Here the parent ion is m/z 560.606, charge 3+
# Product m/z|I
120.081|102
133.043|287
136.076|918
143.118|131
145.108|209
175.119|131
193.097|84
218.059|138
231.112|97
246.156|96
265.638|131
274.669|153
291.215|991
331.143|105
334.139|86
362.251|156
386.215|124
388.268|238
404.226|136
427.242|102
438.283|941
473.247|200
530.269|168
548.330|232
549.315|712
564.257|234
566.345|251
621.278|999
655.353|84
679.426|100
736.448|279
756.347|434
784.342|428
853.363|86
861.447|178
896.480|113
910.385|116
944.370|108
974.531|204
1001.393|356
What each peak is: immonium F 120.081, immonium C(cam) 133.043, immonium Y 136.076, whole tag 145.108, int(C[Carbamidomethyl]G) 218.059, b1 246.156, y1 291.215, int(C[Carbamidomethyl]GL) 331.143, b3-H2O 386.215, b3 404.226, y2 438.283, y7++ 530.269, y3-H2O 548.330, y3-NH3 549.315, b4 564.257, y3 566.345, b5 621.278, y4 679.426, y5 736.448, a6 756.347, b6 784.342, y6 896.480, b7 944.370, b8 1001.393
Assignment: [iTRAQ4plex]-TGTC[Carbamidomethyl]GYC[Carbamidomethyl]GLQFK[iTRAQ4plex] (confidence 99%)
Calculated monoisotopic mass: 1678.8051 Da
Share of listed intensity explained: 80%
Bonds covered: 10 of 11
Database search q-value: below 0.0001
Species: Mus musculus
Neutral mass: 1678.796 Da
Order not shown by the fragments: G2-T3

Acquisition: The sample derives from Mus musculus. Conditions of this sample: material: sperm; itraq mix: Cmtm4 knockout and wild type. Protein cleavage by trypsin. What were the spectra measured on? Q Exactive.